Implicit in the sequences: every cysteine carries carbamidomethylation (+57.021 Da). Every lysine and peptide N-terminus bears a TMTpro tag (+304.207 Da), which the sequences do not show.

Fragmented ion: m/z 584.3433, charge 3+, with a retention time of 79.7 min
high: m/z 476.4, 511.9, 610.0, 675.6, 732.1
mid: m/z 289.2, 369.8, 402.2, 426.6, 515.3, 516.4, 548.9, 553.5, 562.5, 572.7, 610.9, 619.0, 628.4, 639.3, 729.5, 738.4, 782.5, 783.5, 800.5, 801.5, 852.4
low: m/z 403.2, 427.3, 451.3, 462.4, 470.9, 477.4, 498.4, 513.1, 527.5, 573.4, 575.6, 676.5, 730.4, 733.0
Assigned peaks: y2 +NR (289.2), y3 +L (402.2), y4 +L (515.3), y5 +L (628.4), y6 +T (729.5), y7 +A (800.5), b3 +YGN (639.3), b4 +V (738.4), b4(2+) (369.8), b5 +N (852.4), b6(2+) +V (476.4), b7(2+) +A (511.9), b8(2+) +T (562.5), b9(2+) +L (619.0), b10(2+) +L (675.6), b11(2+) +L (732.1), y7-H2O (782.5), b8-H2O(2+) (553.5), b9-H2O(2+) (610.0), y3+i (403.2), y4+i (516.4), y6+i (730.4), y7+i (801.5)
Top hit: YGNVNVATLLLNR (0.99)
PTMs: only the fixed ones
Theoretical neutral mass: 1750.0062 Da
Precursor mass error: +1.1 ppm
Explained intensity: 79%
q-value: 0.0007
Protein: Ankyrin-2 (ANK2, Q01484)
Location: 243-255
Measured neutral mass: 1750.008 Da
Termini: one end was not made by the enzyme

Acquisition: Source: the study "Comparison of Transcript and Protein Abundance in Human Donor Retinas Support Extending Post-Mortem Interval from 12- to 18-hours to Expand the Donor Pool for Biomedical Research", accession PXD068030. Sample: Homo sapiens. Recorded for this sample: material: retina (macular punch inferior to fovea); mixed in multiplex: post-mortem interval 12 h and 18 h, 7 donors; fraction: high pH fraction 32% acetonitrile. Digestion: trypsin. Run on Orbitrap Eclipse, fragmented with CID. MS2 resolution: low (0.5 m/z tolerance).